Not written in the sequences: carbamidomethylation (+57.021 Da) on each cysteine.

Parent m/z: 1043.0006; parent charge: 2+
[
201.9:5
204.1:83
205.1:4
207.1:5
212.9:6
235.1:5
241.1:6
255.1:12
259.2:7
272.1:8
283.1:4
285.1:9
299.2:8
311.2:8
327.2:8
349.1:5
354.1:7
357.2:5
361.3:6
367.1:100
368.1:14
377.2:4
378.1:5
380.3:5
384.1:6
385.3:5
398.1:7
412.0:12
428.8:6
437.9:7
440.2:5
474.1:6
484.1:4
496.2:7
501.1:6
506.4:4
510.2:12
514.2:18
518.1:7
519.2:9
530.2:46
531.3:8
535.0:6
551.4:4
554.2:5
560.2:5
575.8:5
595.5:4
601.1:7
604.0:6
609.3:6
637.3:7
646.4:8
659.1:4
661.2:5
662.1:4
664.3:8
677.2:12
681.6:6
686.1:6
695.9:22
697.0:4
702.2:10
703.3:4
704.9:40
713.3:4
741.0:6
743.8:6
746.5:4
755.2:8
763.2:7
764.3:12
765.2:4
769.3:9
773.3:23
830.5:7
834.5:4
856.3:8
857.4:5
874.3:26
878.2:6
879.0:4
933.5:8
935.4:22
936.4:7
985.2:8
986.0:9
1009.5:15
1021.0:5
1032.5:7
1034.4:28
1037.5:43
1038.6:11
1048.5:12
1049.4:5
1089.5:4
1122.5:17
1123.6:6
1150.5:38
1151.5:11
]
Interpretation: DRLESTATYLGNSFYYGK - very high
Chemical formula: C94H137N23O31 | Calculated mass: 2083.9851 Da | Protein match: Subtilisin E (aprE, P04189) | Precursor neutral mass: 2083.987 Da
Assigned peaks:
  367.1 y3
  204.1 y2
  530.2 y4
  1037.5 b9
  704.9 b13^2
  1150.5 b10
  874.3 b8
  773.3 b7
  935.4 y8
  514.2 b4
  1122.5 a10
  1009.5 a9
  764.3 y6
  1048.5 y9
  255.1 b2-17
  677.2 y5
  1151.5 b10+i
  1038.6 b9+i
  702.2 b6
  519.2 b9^2
  272.1 b2
  856.3 b8-18
  755.2 b7-18
  531.3 y4+i
  936.4 y8+i
  496.2 b4-18
  349.1 y3-18
  357.2 a3
  1049.4 y9+i
  765.2 y6+i
  703.3 b6+i

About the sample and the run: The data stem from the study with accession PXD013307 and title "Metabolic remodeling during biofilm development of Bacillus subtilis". The specimen is from Bacillus subtilis subsp. subtilis NCIB 3610 = ATCC 6051 = DSM 10. Recorded for this sample: strain: NCIB 3610; material: pellicle biofilm cells; time: 28 h. Digestion of the proteins employed trypsin. Fragmented using HCD. The fragment scans are low resolution (about ±0.5 m/z).